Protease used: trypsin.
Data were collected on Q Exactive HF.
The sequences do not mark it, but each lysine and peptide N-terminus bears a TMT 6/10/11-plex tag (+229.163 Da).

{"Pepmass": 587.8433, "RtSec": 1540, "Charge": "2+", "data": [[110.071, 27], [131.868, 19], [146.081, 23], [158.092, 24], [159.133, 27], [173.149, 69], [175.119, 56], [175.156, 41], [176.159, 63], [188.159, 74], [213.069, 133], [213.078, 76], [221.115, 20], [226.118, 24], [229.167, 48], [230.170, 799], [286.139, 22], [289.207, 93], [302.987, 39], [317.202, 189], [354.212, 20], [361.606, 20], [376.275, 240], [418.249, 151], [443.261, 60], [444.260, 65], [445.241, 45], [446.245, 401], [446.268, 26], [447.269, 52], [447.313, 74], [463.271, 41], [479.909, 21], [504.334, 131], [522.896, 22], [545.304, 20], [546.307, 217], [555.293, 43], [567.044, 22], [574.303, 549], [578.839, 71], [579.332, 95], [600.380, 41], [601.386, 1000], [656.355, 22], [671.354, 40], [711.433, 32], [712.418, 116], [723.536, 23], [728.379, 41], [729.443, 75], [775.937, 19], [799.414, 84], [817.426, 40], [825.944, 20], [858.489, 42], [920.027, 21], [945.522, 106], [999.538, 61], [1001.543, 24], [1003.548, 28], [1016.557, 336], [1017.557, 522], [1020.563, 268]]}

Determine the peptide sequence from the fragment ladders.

The precursor at m/z 587.8433, charge 2+, has a neutral mass of 1173.672 Da.

y fragments, read from the C-terminus, starting with one water and one proton (19.018):
y1 376.275: +357.257 = K(+229.16)
y2 447.313: +71.038 = A
y3 504.334: +57.021 = G
y4 601.386: +97.052 = P
y5 729.443: +128.057 = Q
y6 858.489: +129.046 = E
What is left from the last y ion to MH+: 316.19 = S with the terminal +229.16

The b series goes from the N-terminus, and its starting value is a proton (1.007):
b1 317.202: +316.195 = S with the terminal +229.16
b2 446.245: +129.043 = E
b3 574.303: +128.058 = Q
b4 671.354: +97.051 = P
b5 728.379: +57.025 = G
b6 799.414: +71.035 = A
Subtract the last b ion from the whole peptide (MH+, less water): 357.25 = K(+229.16)

Calculated mass 1173.676 Da; matched peptide SEQPGAK.

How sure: almost certain, 99%
Fragment ions:
- 226.118: QP internal
- 230.170: tag ion
- 289.207: a1
- 317.202: b1
- 376.275: y1
- 418.249: a2
- 446.245: b2
- 447.313: y2
- 504.334: y3
- 546.307: a3
- 574.303: b3
- 578.839: prec-H2O^2+
- 579.332: prec-NH3^2+
- 601.386: y4
- 671.354: b4
- 712.418: y5-NH3
- 728.379: b5
- 729.443: y5
- 799.414: b6
- 858.489: y6